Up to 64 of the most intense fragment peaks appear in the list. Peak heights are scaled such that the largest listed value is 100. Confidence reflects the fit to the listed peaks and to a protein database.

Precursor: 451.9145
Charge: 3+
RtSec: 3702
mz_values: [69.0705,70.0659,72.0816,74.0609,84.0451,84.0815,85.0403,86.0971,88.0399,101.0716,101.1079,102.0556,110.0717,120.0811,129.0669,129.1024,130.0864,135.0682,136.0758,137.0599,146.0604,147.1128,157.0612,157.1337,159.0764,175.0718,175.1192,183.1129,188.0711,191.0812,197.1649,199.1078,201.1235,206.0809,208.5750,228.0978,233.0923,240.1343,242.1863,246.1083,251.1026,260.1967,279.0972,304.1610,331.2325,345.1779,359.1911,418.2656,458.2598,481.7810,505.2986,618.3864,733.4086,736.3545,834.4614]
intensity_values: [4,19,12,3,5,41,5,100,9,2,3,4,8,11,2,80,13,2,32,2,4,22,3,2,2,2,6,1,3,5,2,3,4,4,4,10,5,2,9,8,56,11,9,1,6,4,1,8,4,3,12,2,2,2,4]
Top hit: DYLKTDISSALK
Confidence: 99%
Mods: none
Molecular formula: C60H100N14O21
Calculated monoisotopic mass: 1352.7187 Da
Precursor error: +2.2 ppm
Explained intensity: 80%
Bond coverage: 10 of 11
Source protein: Neurofilament medium polypeptide (NEFM, A0ABI7YX24)
Species: Felis catus
Order not shown by the fragments: D1-Y2
Interpreted peaks: 86.10 imm(L/I), 129.10 y1-18, 251.10 a2, 84.08 imm(K-17), 136.08 imm(Y), 147.11 y1, 130.09 y1-17, 505.30 y5, 260.20 y2, 228.10 int. SSA-18, 242.19 y2-18, 88.04 a1, 279.10 b2, 418.27 y4, 246.11 int. SSA, 331.23 y3, 201.12 y4-17^2+, 458.26 int. LKTD, 834.46 y8, 345.18 int. KTD, 74.06 y1^2+, 481.78 y9^2+, 101.11 imm(K), 157.06 int. SS-18, 736.35 b6, 159.08 int. SA, 733.41 y7, 618.39 y6, 175.07 int. SS, 359.19 int. ISSA

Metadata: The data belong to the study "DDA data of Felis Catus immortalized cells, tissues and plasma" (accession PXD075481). Sample organism: Felis catus. Tissue homogenized in 8 M urea, reduced (TCEP), alkylated (iodoacetamide), trypsin digested, C18 cleaned; nanoLC DDA on Q Exactive HF, mostly 4 h gradients, three replicate runs per tissue. Conditions of this sample: material: brain tissue; health: healthy. The peptides come from proteins digested with trypsin. Precursors were fragmented using HCD; instrument: Q Exactive HF.